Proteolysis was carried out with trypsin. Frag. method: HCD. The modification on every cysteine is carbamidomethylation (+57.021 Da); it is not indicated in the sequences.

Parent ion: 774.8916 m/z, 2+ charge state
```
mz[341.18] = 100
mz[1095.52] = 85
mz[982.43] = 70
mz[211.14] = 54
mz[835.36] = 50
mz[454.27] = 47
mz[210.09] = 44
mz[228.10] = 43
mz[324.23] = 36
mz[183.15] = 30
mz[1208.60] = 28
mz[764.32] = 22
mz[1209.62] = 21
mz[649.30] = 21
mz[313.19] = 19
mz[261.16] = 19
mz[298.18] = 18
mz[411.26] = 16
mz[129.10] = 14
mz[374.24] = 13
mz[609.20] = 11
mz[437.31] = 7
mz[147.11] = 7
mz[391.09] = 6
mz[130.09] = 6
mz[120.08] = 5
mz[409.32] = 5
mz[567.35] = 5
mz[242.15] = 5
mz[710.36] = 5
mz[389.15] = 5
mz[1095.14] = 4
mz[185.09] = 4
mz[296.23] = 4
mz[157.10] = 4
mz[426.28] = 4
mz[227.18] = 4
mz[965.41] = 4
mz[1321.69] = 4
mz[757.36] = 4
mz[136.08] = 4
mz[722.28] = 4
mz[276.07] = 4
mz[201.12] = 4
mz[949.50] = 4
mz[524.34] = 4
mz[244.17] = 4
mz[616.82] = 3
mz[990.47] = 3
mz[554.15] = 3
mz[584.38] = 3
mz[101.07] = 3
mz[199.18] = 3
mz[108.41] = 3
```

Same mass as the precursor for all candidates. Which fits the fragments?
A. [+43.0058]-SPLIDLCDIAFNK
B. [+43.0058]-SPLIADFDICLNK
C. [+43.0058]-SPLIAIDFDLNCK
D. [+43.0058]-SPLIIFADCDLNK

Which one? D, [+43.0058]-SPLIIFADCDLNK. Counting the matched b and y ions gives 8 for A, 9 for B, 8 for C and 14 for D.

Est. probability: 99%
Fragment assignments: 147.11: y1 +K; 261.16: y2 +N; 374.24: y3 +L; 649.30: y5 +CD; 764.32: y6 +D; 835.36: y7 +A; 982.43: y8 +F; 1095.52: y9 +I; 1208.60: y10 +I; 1321.69: y11 +L; 228.10: b2 +[+43.0058]-SP; 341.18: b3 +L; 454.27: b4 +I; 567.35: b5 +I; 129.10: y1-H2O; 130.09: y1-NH3; 965.41: y8-NH3; 210.09: b2-H2O; 313.19: a3; 183.15: internal PL-CO; 199.18: internal LI-CO; 211.14: internal PL; 227.18: internal LI; 276.07: internal DC; 324.23: internal PLI; 389.15: internal CDL; 391.09: internal DCD; 437.31: internal PLII; 120.08: imm. F